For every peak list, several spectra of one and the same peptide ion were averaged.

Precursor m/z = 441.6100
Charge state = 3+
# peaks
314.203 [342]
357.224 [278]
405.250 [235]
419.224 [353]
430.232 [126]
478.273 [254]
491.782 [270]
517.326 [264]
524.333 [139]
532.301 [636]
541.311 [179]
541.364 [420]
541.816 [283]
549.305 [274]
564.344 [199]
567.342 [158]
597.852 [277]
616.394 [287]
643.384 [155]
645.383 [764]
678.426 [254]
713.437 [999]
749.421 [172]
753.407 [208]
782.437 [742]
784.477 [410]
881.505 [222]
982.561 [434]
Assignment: KLVTVHLLNASK
Posterior probability: 0.99
Next best: nothing close
Modified residues: none
Molecular formula: C60H107N17O16
Monoisotopic mass: 1321.8082 Da
Protein match: indole-2-monooxygenase (CYP71C4, Q43257)
Residues: 166-177
Species: Zea mays
Peak annotations: y4 419.22, y5 532.30, y6 645.38, y7 782.44, y8 881.51, y9 982.56, y9++ 491.78, y10++ 541.31, y11++ 597.85, b5 541.36, b6 678.43, b5-NH3 524.33, internal LVT 314.20, internal HLLN 478.27

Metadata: Source species: Zea mays. Tandem mass spectra were obtained by CID.